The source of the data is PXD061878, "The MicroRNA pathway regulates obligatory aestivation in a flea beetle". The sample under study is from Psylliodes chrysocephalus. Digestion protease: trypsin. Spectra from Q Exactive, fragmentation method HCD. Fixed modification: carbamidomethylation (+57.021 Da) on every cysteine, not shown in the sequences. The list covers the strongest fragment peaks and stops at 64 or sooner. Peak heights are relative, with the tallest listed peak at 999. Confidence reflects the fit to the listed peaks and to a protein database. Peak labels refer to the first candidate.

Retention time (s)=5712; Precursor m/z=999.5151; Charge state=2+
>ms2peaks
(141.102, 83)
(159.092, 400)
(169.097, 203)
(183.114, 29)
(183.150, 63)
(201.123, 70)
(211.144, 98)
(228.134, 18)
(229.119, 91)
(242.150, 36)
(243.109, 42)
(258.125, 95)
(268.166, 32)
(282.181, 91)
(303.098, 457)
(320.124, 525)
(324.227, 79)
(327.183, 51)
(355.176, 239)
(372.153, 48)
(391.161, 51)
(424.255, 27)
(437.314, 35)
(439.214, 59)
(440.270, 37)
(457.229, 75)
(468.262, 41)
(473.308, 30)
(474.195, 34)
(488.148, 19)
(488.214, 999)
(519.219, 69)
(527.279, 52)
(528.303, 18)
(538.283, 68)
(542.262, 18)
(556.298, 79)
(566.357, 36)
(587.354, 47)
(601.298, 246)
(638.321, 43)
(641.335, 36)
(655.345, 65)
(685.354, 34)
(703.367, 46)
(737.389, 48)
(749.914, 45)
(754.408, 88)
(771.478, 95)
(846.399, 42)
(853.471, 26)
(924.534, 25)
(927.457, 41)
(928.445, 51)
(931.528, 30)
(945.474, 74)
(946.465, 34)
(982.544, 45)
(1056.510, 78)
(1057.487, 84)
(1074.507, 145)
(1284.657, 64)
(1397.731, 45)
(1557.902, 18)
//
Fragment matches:
320.12 y2 +WD
391.16 y3 +A
488.21 y4 +P
601.30 y5 +L
229.12 b2 +EV
457.23 b4 +LD
556.30 b5 +V
703.37 b6 +F
945.47 b8 +NQ
1074.51 b9 +E
1284.66 b11 +PI
1397.73 b12 +I
439.21 b4-H2O
538.28 b5-H2O
685.35 b6-H2O
927.46 b8-H2O
928.45 b8-NH3
1056.51 b9-H2O
1057.49 b9-NH3
201.12 a2
528.30 a5
141.10 internal-PA-CO
169.10 internal-PA
183.15 internal-PI-CO
211.14 internal-PI
243.11 internal-NQ
258.13 internal-AW
282.18 internal-LPA
324.23 internal-PII
355.18 internal-PAW
372.15 internal-NQE
437.31 internal-PIIL
468.26 internal-LPAW
519.22 internal-FNQE
159.09 imm. W
Sequences that fit:
1. EVLDVFNQEPIILPAWD | very high
Modified residues: none
Molecular formula: C94H140N20O28
Precursor mass error: +0.5 ppm
Protein match: Bleomycin hydrolase (PSYICH_LOCUS9097, A0A9P0CQS6)
Location: 436-452
Taxon: Psylliodes chrysocephalus
Termini: one end was not made by the enzyme
Order taken from the database: E1-V2, L3-D4, N7-Q8, P10-I11, W16-D17